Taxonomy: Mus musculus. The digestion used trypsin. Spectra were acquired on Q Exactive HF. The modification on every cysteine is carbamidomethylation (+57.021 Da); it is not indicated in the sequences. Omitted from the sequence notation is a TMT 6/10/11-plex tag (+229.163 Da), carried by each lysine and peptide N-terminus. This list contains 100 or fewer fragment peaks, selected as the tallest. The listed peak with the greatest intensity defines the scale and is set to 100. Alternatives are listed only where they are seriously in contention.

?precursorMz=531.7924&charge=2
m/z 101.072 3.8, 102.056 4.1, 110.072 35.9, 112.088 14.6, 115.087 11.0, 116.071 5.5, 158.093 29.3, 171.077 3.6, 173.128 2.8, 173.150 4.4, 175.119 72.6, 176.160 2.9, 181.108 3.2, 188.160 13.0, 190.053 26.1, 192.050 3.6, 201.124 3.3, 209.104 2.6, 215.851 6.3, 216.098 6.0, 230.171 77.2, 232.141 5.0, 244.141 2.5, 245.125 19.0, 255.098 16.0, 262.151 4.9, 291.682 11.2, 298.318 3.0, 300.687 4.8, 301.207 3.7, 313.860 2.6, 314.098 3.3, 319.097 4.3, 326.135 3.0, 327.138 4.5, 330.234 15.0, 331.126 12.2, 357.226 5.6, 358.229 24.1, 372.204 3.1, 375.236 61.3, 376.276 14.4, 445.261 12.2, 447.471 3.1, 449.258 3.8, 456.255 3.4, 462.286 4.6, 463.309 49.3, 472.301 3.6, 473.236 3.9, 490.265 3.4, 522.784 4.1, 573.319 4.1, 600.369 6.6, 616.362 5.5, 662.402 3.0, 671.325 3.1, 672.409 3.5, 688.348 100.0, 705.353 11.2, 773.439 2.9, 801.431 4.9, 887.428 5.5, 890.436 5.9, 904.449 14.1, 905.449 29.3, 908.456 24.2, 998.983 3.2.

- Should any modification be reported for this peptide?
  No modifications to list.

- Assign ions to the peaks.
  175.119 y1+ +R, 262.151 y2+ +S, 375.236 y3+ +L, 490.265 y4+ +D, 705.353 y6+ +SQ, 358.229 b1+ +Q, 445.261 b2+ +S, 573.319 b3+ +Q, 688.348 b4+ +D, 801.431 b5+ +L, 158.093 y1-NH3+, 244.141 y2-H2O+, 245.125 y2-NH3+, 357.226 y3-H2O+, 473.236 y4-NH3+, 671.325 b4-NH3+, 330.234 a1+, 773.439 a5+, 522.784 p-H2O++, 173.128 internal LS-CO, 201.124 internal LS, 216.098 internal SQ, 331.126 internal SQD, 101.072 imm(Q), 112.088 imm(R-NH3), 230.171 whole tag

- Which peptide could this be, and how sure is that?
  QSQDLSR
Probability: 0.99

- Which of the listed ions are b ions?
  b1, b2, b3, b4 and b5.

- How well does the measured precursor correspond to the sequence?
  The calculated m/z comes out at 531.7907, for an error of +3.2 ppm.

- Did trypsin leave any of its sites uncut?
  No missed cleavages.